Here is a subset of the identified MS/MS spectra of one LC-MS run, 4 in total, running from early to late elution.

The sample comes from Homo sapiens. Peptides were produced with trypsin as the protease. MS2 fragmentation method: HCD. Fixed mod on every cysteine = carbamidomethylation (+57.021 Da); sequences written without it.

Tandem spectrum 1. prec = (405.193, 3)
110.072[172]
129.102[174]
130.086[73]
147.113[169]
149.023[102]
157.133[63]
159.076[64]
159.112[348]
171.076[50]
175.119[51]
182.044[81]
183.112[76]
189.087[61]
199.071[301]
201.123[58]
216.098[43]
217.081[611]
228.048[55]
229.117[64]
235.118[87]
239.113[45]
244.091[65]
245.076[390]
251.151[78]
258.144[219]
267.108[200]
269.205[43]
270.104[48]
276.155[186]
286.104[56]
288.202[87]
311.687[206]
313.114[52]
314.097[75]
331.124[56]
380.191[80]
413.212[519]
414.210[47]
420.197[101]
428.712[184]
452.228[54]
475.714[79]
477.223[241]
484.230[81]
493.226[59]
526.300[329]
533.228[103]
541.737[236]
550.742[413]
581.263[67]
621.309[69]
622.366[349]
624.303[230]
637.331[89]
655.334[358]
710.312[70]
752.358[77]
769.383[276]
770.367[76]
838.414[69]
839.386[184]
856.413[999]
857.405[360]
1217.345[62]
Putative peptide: LN(+0.98)ESNELHEK
Confidence: near certain
Identified fragments:
H immonium: 110.072
y1-H2O: 129.102
y1-NH3: 130.086
y1: 147.113
int. ES-CO: 189.087
int. ES-H2O: 199.071
a2: 201.123
int. NE-CO: 216.098
int. ES: 217.081
b2: 229.117
int. HE-CO: 239.113
int. NE: 244.091
int. N(+0.98)E: 245.076
int. LH: 251.151
y2-H2O: 258.144
int. HE: 267.108
y2: 276.155
int. ESN-H2O: 313.114
int. ESN: 331.124
int. ELH: 380.191
y3: 413.212
y7-NH3²⁺: 420.197
y7²⁺: 428.712
y8-H2O²⁺: 484.230
y8²⁺: 493.226
y4: 526.300
y9-H2O²⁺: 541.737
y9²⁺: 550.742
y5-H2O: 637.331
y5: 655.334
y6-NH3: 752.358
y6: 769.383
y7-H2O: 838.414
y7-NH3: 839.386
y7: 856.413

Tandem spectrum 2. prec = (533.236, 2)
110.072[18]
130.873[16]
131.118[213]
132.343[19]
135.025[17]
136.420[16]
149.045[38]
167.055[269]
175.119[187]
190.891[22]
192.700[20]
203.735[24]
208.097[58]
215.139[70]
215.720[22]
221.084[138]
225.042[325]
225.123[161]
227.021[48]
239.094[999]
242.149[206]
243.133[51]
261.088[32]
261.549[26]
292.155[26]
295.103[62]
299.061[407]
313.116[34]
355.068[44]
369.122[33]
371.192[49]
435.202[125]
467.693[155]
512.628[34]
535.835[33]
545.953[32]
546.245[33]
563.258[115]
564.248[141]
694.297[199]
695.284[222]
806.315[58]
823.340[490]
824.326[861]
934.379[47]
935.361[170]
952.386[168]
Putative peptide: LQEMQ(+0.98)MER
Confidence: near certain
Identified fragments:
y1: 175.119
b2-NH3: 225.123
b2: 242.149
b3: 371.192
y3: 435.202
y7-H2O²⁺: 467.693
y4: 564.248
y5: 695.284
y6-H2O: 806.315
y6: 824.326
y7-H2O: 934.379
y7-NH3: 935.361
y7: 952.386

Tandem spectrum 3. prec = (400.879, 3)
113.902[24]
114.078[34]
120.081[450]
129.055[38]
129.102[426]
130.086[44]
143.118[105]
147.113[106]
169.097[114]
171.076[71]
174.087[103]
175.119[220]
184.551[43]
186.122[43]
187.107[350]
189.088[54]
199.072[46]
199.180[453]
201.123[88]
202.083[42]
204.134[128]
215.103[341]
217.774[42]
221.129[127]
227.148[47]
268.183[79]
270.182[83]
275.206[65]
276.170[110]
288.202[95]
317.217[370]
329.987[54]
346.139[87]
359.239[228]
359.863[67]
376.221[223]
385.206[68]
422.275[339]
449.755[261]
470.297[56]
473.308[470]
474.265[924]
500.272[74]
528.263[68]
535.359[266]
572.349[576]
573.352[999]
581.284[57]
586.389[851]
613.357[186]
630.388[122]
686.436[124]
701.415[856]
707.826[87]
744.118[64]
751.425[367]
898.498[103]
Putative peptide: NSTFSEIFKK
Confidence: very likely
Identified fragments:
F immonium: 120.081
y1-H2O: 129.102
y1-NH3: 130.086
y1: 147.113
a2: 174.087
b2: 202.083
y4²⁺: 268.183
y2: 275.206
y6²⁺: 376.221
y3: 422.275
y7²⁺: 449.755
y8²⁺: 500.272
y4: 535.359
y6: 751.425
y7: 898.498

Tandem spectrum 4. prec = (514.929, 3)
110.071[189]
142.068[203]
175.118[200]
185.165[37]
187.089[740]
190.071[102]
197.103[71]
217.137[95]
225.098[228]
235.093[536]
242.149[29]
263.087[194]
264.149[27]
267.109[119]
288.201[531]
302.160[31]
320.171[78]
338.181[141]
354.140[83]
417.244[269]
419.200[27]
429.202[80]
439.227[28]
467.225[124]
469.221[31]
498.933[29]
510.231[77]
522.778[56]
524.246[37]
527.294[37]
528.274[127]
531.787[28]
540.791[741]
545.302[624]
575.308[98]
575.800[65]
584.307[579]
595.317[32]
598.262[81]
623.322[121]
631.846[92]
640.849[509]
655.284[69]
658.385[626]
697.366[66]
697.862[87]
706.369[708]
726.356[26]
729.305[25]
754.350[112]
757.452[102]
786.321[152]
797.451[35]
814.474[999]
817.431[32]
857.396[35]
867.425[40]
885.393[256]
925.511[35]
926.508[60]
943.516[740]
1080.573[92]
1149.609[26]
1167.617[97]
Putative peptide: MMLSHEGVLQEIR
Confidence: near certain
Identified fragments:
H immonium: 110.071
y1: 175.118
int. SH-CO: 197.103
int. SH: 225.098
a2: 235.093
int. LQ: 242.149
b2: 263.087
y4-H2O²⁺: 264.149
int. HE: 267.109
y2: 288.201
int. LSH-H2O: 320.171
int. LSH: 338.181
int. SHE: 354.140
y3: 417.244
int. LSHE: 467.225
int. MLSH: 469.221
y4-H2O: 527.294
y4-NH3: 528.274
y9-H2O²⁺: 531.787
y9²⁺: 540.791
y4: 545.302
y10²⁺: 584.307
y11-H2O²⁺: 631.846
y11²⁺: 640.849
y5: 658.385
y12-H2O²⁺: 697.366
y12-NH3²⁺: 697.862
y12²⁺: 706.369
b6: 729.305
y6: 757.452
b7: 786.321
y7-NH3: 797.451
y7: 814.474
a8: 857.396
b8: 885.393
y8-H2O: 925.511
y8: 943.516
y9: 1080.573
y10: 1167.617